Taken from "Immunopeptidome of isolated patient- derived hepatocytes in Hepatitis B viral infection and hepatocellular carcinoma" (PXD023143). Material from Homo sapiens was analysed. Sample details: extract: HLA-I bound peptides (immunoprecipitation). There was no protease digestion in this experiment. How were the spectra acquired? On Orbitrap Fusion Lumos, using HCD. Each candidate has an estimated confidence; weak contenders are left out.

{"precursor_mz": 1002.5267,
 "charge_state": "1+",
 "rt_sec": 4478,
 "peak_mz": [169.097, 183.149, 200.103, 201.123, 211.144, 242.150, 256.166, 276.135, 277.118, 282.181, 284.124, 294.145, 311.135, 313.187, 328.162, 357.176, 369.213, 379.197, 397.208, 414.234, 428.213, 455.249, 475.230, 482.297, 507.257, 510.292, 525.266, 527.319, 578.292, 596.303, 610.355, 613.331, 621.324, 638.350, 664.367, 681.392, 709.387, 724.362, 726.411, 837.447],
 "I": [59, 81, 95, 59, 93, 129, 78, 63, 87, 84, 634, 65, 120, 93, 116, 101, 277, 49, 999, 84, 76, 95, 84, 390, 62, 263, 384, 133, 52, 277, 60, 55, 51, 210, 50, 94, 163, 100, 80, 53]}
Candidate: LPADIQAQF (prob. 99%)
Modified residues: none
Molecular formula: C46H71N11O14
Calculated mass: 1001.5182 Da
Mass error: +1.2 ppm
Share of listed intensity explained: 78%
Taxon: Homo sapiens
Peak identities: {"183.149": "a2", "211.144": "b2", "276.135": "y2-H2O", "282.181": "b3", "284.124": "int. PAD", "294.145": "y2", "313.187": "int. IQA", "328.162": "int. QAQ", "357.176": "int. DIQ", "369.213": "a4", "379.197": "b4-H2O", "397.208": "b4", "428.213": "int. ADIQ", "475.230": "y4-H2O", "482.297": "a5", "510.292": "b5", "525.266": "int. PADIQ", "596.303": "int. PADIQA", "610.355": "a6", "621.324": "b6-NH3", "638.350": "b6", "681.392": "a7", "709.387": "b7", "837.447": "b8"}